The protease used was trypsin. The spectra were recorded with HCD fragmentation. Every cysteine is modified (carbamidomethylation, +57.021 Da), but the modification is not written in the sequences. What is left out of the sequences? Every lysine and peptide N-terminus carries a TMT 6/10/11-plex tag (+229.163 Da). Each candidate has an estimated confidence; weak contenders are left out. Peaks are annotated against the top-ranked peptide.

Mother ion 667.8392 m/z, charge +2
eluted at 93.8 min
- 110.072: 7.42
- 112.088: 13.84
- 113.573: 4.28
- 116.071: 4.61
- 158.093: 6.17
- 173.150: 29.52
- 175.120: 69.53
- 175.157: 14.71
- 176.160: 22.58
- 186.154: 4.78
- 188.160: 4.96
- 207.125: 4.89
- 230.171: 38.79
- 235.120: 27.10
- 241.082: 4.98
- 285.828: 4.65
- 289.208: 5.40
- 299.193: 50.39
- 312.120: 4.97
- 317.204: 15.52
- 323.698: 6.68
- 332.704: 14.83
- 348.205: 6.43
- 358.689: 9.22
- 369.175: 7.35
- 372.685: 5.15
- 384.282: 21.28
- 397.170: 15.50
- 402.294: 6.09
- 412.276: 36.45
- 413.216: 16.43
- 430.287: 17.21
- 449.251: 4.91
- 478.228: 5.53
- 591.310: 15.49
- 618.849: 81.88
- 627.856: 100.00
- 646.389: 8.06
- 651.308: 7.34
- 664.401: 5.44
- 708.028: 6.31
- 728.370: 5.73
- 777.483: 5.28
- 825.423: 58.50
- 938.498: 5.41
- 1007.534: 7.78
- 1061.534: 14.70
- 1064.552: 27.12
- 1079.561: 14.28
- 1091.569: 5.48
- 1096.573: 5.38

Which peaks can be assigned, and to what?
y1 (175.12) | y4 (478.23) | y5 (591.31) | y6 (728.37) | y7 (825.42) | y7 2+ (413.22) | b1 (397.17) | b4 2+ (372.69) | y1-NH3 (158.09) | b2-H3PO4 (412.28) | b4-H3PO4 (646.39) | b4-H3PO4 2+ (323.70) | a1 (369.18) | p-H3PO4 2+ (618.85) | int. IPH (348.21) | int. PHIT (449.25) | int. PHITSD (651.31) | immonium H (110.07) | immonium R-NH3 (112.09) | whole tag (230.17)

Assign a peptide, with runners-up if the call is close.
S[Phospho]IPHITSDR (almost certain, 99%)

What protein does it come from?
Dihydropyrimidinase-related protein 1 (Crmp1, P97427), residues 8 to 16.